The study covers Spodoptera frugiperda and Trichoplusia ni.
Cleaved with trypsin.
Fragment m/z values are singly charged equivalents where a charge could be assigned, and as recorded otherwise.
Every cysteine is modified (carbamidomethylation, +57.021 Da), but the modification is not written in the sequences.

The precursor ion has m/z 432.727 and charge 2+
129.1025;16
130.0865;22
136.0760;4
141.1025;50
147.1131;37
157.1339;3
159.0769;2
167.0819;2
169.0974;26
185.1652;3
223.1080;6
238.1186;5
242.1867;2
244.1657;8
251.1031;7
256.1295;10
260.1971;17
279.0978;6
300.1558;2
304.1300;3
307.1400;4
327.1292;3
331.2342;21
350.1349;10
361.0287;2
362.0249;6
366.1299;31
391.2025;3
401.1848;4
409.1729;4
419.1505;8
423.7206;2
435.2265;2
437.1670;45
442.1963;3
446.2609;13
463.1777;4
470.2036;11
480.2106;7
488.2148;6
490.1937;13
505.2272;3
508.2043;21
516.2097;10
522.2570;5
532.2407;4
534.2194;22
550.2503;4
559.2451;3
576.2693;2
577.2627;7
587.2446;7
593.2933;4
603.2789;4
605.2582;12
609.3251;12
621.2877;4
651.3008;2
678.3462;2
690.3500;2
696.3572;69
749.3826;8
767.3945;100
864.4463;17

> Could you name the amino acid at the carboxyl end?
Lysine [K].

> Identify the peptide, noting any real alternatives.
PASYDAIK (very high, 99%)

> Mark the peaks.
767.3945 is y7; 696.3572 is y6; 141.1025 is a2; 437.1670 is ASYD internal; 147.1131 is y1; 366.1299 is SYD internal; 169.0974 is b2; 130.0865 is y1-17; 534.2194 is b5; 331.2342 is y3; 260.1971 is y2; 864.4463 is precursor; 129.1025 is y1-18; 446.2609 is y4; 605.2582 is b6; 609.3251 is y5; 256.1295 is b3; 516.2097 is b5-18; 350.1349 is YDA internal; 749.3826 is y7-18; 577.2627 is a6; 251.1031 is SY internal; 587.2446 is b6-18; 223.1080 is SY-28 internal; 279.0978 is YD internal; 238.1186 is b3-18; 401.1848 is b4-18; 136.0760 is Imm-Y; 423.7206 is precursor-18(2+); 678.3462 is y6-18; 300.1558 is DAI internal; 159.0769 is AS internal; 242.1867 is y2-18

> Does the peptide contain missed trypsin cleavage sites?
None.

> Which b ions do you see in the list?
b2, b3, b5 and b6.

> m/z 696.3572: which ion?
Ion y6 is the peak at m/z 696.3572: the last 6 residues (SYDAIK), charge 1+.

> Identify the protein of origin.
Glyceraldehyde-3-phosphate dehydrogenase (LOC118271716, A0A0K2CTV2, Spodoptera frugiperda), residues 249 to 256 (not unique: other genes encoding it, 4).